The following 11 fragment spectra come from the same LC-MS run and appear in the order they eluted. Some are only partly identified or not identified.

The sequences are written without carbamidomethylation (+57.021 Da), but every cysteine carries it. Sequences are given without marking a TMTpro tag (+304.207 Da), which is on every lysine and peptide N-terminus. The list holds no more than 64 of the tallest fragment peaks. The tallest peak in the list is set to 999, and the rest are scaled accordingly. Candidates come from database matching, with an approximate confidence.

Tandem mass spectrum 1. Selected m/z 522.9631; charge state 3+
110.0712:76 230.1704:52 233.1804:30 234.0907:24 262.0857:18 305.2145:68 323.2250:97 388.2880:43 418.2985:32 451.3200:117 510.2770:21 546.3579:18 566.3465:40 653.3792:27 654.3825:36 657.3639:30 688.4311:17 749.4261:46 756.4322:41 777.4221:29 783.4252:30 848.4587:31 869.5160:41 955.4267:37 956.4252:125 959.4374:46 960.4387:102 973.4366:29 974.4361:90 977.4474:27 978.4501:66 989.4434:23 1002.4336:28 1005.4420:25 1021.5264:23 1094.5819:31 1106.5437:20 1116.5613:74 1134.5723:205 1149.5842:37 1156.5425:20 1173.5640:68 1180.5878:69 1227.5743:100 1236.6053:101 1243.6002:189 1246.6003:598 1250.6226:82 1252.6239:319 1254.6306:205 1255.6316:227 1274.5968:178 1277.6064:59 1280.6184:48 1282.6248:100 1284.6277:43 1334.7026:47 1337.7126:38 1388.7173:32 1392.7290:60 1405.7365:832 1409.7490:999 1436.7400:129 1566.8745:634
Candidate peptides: no confident match

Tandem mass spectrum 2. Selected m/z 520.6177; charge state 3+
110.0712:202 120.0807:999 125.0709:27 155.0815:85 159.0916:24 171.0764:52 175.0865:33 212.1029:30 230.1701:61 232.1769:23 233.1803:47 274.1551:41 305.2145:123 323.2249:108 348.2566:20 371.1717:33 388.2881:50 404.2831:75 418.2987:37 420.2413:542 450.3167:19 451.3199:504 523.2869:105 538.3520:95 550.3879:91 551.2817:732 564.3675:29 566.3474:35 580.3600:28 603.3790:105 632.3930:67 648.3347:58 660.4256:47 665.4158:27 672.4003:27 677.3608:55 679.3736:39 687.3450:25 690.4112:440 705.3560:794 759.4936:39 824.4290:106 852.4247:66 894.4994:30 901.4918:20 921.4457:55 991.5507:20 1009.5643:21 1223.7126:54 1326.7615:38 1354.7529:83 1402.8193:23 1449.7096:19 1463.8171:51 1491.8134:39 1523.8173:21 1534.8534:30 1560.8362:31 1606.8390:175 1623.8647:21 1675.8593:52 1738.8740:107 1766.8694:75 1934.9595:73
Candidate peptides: {"DMPGFST[-18.0106]SK": 0.85, "another sequence or form": 0.15}
Precursor error: +0.1 ppm
Explained intensity: 70%
Bonds covered: 7 of 8
Taxon: Rattus norvegicus
What each peak is:
- 120.0807: immonium F
- 705.3560: b4
- 551.2817: b2
- 420.2413: b1
- 451.3199: y1
- 690.4112: y4-H2O
- 305.2145: cleaved tag
- 824.4290: a5
- 523.2869: a2
- 603.3790: y3-H2O
- 538.3520: y2
- 155.0815: int(PG)
- 852.4247: b5
- 648.3347: b3
- 921.4457: b6-H2O
- 677.3608: a4
- 171.0764: int(ST[-18.0106])
- 894.4994: y6-H2O
- 687.3450: b4-H2O
- 1009.5643: y7
- 991.5507: y7-H2O

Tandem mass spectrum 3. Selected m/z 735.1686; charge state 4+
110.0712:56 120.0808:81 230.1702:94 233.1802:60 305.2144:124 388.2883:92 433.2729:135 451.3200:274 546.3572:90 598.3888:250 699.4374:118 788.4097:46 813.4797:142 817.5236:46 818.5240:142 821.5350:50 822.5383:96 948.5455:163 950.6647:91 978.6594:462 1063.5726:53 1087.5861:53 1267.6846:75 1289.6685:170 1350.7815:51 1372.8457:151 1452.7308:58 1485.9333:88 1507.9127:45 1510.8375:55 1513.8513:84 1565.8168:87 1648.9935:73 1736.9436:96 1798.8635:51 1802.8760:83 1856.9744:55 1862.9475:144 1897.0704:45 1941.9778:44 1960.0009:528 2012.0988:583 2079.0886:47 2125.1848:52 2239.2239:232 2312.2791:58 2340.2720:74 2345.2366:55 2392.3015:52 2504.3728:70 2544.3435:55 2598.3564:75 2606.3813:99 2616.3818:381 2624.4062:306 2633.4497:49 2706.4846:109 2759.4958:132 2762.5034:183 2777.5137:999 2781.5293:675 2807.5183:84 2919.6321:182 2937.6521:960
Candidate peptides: {"QLKPPAELYPEDINTFK plus a sodium ion in place of a proton (+21.982 Da), site not determined": 0.90}
Taxon: Rattus norvegicus
What each peak is:
- 2937.6521: p
- 2012.0988: b12
- 1960.0009: y14
- 978.6594: b3
- 451.3200: y1
- 598.3888: y2
- 2239.2239: b14
- 1289.6685: y8
- 1372.8457: b7
- 1862.9475: y13
- 813.4797: y4
- 433.2729: b1
- 305.2144: cleaved tag
- 699.4374: y3
- 950.6647: a3
- 546.3572: b2
- 1485.9333: b8
- 1565.8168: y10
- 120.0808: immonium F
- 2340.2720: b15
- 1648.9935: b9
- 1452.7308: y9
- 2312.2791: a15
- 1063.5726: y6
- 2392.3015: y15
- 2125.1848: b13
- 1941.9778: y14-H2O

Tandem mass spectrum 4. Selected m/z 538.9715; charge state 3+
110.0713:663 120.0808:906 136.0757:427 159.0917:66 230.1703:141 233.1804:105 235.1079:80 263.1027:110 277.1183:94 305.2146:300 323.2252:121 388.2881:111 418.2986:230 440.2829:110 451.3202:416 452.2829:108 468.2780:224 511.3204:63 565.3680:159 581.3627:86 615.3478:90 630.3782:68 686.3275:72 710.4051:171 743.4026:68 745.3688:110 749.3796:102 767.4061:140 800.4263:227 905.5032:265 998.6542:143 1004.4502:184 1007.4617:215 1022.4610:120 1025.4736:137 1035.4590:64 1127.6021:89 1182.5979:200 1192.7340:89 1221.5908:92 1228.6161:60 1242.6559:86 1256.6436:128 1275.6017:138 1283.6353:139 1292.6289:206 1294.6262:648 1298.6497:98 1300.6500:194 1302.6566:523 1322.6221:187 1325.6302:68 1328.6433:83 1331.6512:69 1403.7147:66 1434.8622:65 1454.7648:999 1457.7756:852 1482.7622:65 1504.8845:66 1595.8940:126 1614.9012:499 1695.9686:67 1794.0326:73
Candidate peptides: {"YIEIGFDK with a sodium ion in place of a proton (+21.982 Da); the site is not settled": 0.30, "another sequence or form": 0.70}
What each peak is:
- 120.0808: immonium F
- 1614.9012: p
- 136.0757: immonium Y
- 451.3202: y1
- 305.2146: cleaved tag
- 905.5032: y5
- 468.2780: b1
- 710.4051: b3
- 440.2829: a1
- 581.3627: b2

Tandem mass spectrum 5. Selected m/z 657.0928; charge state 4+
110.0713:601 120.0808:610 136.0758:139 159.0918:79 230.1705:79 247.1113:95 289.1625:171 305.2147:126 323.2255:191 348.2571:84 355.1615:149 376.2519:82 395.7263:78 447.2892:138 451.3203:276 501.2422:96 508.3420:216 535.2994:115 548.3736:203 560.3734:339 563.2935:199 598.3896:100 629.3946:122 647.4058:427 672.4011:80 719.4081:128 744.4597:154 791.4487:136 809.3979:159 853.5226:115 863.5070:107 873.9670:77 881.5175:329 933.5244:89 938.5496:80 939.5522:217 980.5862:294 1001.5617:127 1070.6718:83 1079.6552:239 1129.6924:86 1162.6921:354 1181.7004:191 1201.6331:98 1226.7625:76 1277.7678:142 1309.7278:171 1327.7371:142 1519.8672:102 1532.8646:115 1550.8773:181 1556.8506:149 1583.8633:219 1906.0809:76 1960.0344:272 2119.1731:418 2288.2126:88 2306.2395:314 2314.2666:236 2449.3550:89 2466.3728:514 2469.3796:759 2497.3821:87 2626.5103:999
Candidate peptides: {"AALPSHVVTM[+15.9949]LDNFPTNLHPM": 0.90, "AALSPHVVTM[+15.9949]LDNFPTNLHPM": 0.05}
The order of two neighbouring residues is in doubt.
Precursor error: +0.2 ppm
Explained intensity: 33%
Bonds covered: 10 of 20
What each peak is, taking the likeliest candidate:
- 120.0808: immonium F
- 110.0713: immonium H
- 1162.6921: b9-H2O
- 560.3734: b3
- 881.5175: b6
- 980.5862: b7
- 1079.6552: b8
- 563.2935: int(PTNLH)
- 1309.7278: b10-H2O
- 809.3979: y7
- 744.4597: b5
- 1327.7371: b10
- 447.2892: b2
- 305.2147: cleaved tag
- 853.5226: a6
- 863.5070: b6-H2O
- 247.1113: y2
- 348.2571: a1
- 376.2519: b1

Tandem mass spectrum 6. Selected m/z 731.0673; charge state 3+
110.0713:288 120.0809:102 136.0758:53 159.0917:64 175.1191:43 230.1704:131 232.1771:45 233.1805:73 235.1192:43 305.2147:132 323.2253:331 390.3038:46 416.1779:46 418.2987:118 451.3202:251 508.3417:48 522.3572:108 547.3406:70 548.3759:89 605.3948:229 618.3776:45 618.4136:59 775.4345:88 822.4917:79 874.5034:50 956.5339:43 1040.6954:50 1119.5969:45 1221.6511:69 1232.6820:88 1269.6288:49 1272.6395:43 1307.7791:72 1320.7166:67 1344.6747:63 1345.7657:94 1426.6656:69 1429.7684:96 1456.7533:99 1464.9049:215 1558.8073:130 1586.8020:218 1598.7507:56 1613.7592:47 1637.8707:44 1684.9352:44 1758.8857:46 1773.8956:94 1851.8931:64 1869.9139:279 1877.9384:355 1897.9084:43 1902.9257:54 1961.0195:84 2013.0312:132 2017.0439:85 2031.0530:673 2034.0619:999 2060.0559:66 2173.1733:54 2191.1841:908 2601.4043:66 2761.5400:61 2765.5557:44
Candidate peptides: {"INTESSLWSLEPGK + a sodium ion in place of a proton (+21.982 Da) (site open)": 0.90}
Taxon: Rattus norvegicus
What each peak is:
- 2191.1841: p
- 451.3202: y1
- 605.3948: y3
- 1586.8020: b11
- 305.2147: cleaved tag
- 1558.8073: y11
- 418.2987: b1
- 1429.7684: y10
- 1773.8956: y13
- 159.0917: immonium W
- 508.3417: y2
- 390.3038: a1
- 956.5339: y6

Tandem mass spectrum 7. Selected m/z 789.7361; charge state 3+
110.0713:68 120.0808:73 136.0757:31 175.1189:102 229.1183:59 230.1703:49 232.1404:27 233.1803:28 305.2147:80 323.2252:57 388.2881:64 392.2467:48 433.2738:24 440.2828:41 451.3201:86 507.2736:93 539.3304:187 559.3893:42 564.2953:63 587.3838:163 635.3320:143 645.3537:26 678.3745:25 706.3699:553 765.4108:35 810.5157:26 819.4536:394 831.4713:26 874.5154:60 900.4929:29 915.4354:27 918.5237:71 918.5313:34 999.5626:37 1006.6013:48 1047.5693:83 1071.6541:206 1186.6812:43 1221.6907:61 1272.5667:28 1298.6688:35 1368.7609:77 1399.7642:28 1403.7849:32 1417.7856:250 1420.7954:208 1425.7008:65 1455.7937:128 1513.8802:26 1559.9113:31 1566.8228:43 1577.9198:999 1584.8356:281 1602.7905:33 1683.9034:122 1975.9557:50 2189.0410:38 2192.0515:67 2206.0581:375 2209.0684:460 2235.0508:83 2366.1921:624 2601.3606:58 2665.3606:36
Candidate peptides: unknown

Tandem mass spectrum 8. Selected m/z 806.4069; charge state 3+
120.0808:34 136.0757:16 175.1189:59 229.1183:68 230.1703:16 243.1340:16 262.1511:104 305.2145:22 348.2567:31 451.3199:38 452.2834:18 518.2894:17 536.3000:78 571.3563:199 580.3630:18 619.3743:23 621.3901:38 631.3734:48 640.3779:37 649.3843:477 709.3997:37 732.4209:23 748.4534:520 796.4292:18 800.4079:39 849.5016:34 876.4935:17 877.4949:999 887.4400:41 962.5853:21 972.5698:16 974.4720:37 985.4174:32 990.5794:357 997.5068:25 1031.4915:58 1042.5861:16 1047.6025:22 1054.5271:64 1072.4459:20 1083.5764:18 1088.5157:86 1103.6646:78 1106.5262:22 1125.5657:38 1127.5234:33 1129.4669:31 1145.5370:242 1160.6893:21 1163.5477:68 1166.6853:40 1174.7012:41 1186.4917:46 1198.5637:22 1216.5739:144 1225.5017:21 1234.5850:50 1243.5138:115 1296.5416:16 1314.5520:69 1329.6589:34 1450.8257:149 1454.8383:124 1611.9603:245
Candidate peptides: {"SGSIVELLAGGGSSCS[+79.9663]PVLSR": 0.99}
Precursor error: -0.2 ppm
Explained intensity: 77%
Bonds covered: 14 of 20
Taxon: Rattus norvegicus
What each peak is:
- 877.4949: b6
- 748.4534: b5
- 649.3843: b4
- 990.5794: b7
- 1145.5370: y12-H3PO4
- 571.3563: y5
- 1216.5739: y13-H3PO4
- 1243.5138: y12
- 262.1511: y2
- 1088.5157: y11-H3PO4
- 536.3000: b3
- 1103.6646: b8
- 1314.5520: y13
- 229.1183: int(VE)
- 175.1189: y1
- 1031.4915: y10-H3PO4
- 631.3734: b4-H2O
- 1186.4917: y11
- 1174.7012: b9
- 887.4400: y8-H3PO4
- 800.4079: p-H2O+++
- 621.3901: a4
- 640.3779: y6-H3PO4
- 974.4720: y9-H3PO4
- 849.5016: a6
- 1329.6589: y14-H3PO4
- 985.4174: y8
- 1129.4669: y10
- 305.2145: cleaved tag
- 1225.5017: y12-H2O
- 962.5853: a7
- 1072.4459: y9
- 518.2894: b3-H2O
- 1296.5416: y13-H2O
- 243.1340: int(EL)
- 972.5698: b7-H2O

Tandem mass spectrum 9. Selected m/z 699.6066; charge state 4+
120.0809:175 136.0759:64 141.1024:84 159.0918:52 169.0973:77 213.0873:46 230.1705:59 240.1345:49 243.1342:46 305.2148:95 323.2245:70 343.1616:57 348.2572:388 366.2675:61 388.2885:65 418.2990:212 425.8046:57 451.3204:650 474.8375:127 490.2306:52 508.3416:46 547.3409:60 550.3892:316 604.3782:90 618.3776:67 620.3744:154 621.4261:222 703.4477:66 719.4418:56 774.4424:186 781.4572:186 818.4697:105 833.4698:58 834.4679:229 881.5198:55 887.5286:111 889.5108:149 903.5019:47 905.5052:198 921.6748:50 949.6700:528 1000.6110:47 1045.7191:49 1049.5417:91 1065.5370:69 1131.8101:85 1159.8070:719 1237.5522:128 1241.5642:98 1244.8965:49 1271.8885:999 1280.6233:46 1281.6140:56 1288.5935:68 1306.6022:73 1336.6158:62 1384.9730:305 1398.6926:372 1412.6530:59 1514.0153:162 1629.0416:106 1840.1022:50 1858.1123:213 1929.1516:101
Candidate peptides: {"LW[+15.9949]VDACSEMFGGLDICAVK": 0.45, "LWVDSCSEMFGGLDICAVK": 0.30, "another sequence or form": 0.25}
The evidence is split between these peptides.
What each peak is, taking the likeliest candidate:
- 451.3204: y1
- 550.3892: y2
- 834.4679: b4
- 621.4261: y3
- 418.2990: b1
- 905.5052: b5
- 781.4572: y4
- 120.0809: immonium F
- 620.3744: b2
- 305.2148: cleaved tag
- 1065.5370: b6
- 1412.6530: b9
- 343.1616: int(GGLD)
- 719.4418: b3
- 1281.6140: b8
- 159.0918: immonium W

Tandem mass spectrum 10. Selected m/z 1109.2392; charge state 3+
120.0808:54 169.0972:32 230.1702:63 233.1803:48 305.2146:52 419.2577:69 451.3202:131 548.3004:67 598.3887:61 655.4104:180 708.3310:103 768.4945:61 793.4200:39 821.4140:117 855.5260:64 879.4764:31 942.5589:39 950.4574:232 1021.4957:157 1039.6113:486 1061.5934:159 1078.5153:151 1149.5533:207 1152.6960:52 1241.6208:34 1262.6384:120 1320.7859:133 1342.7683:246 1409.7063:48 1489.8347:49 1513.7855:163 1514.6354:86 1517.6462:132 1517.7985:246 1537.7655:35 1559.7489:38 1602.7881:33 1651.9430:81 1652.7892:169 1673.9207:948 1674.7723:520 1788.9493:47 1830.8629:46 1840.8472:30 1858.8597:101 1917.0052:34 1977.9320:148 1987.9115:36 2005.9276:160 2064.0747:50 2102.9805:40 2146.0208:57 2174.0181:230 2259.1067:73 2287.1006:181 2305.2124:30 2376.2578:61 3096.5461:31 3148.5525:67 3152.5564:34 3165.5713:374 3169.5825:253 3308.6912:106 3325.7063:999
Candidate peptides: {"NECLEAGALFQDPSFPALPSSLGFK, carrying a sodium ion in place of a proton (+21.982 Da) at an undetermined site": 0.90}
Taxon: Rattus norvegicus
What each peak is:
- 3325.7063: p
- 1674.7723: b12
- 1039.6113: y7
- 950.4574: b5
- 2174.0181: b17
- 1149.5533: b8
- 2287.1006: b18
- 655.4104: y3
- 2005.9276: b15
- 1021.4957: b6
- 1078.5153: b7
- 1977.9320: a15
- 1320.7859: y10
- 451.3202: y1
- 1262.6384: b9
- 821.4140: b4
- 708.3310: b3
- 1858.8597: b14
- 1651.9430: y13
- 2259.1067: a18
- 419.2577: b1
- 548.3004: b2
- 855.5260: y5
- 598.3887: y2
- 2376.2578: y20
- 768.4945: y4
- 2146.0208: a17
- 120.0808: immonium F
- 305.2146: cleaved tag
- 1152.6960: y8
- 2064.0747: y16
- 1409.7063: b10
- 1788.9493: y14
- 1830.8629: a14
- 2102.9805: b16
- 942.5589: y6
- 793.4200: a4
- 1987.9115: b15-H2O
- 1537.7655: b11
- 1917.0052: y15
- 169.0972: int(PA)
- 1840.8472: b14-H2O
- 2305.2124: y19

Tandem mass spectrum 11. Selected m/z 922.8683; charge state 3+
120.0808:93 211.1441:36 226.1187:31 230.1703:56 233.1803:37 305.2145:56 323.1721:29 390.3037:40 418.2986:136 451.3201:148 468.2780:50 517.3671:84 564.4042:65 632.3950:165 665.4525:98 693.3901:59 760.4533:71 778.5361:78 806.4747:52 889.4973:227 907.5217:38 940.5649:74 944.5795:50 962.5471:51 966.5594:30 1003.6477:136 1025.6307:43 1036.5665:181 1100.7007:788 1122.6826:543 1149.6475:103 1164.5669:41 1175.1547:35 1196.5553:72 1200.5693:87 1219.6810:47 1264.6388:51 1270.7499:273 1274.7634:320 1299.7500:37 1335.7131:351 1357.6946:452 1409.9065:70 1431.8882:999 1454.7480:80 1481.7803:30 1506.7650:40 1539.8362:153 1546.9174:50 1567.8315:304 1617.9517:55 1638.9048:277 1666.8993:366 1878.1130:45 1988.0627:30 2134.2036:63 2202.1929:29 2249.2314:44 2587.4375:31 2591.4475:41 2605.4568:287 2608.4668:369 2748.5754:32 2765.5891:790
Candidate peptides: {"LVDQEFLADPLVPPQLTIK and a sodium ion in place of a proton (+21.982 Da), position not fixed by the fragments": 0.90}
Taxon: Rattus norvegicus
What each peak is:
- 1100.7007: y7
- 1357.6946: b9
- 1666.8993: b12
- 1567.8315: b11
- 1638.9048: a12
- 889.4973: b5
- 1036.5665: b6
- 632.3950: b3
- 1539.8362: a11
- 451.3201: y1
- 418.2986: b1
- 1003.6477: y6
- 1149.6475: b7
- 665.4525: y3
- 120.0808: immonium F
- 517.3671: b2
- 1454.7480: b10
- 778.5361: y4
- 760.4533: b4
- 1409.9065: y10
- 564.4042: y2
- 305.2145: cleaved tag
- 1617.9517: y12
- 1546.9174: y11
- 1878.1130: y14
- 390.3037: a1
- 211.1441: int(PL)
- 1175.1547: y18++
- 226.1187: int(PQ)
- 323.1721: int(PPQ)

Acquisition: Organism(s): Rattus norvegicus. Experimental condition: material: hippocampus; time: aged (70 weeks old at start); tmt mix: ethanol gavage and water gavage rats; fraction: 7. Digested with trypsin. Instrument for these spectra: Q Exactive HF.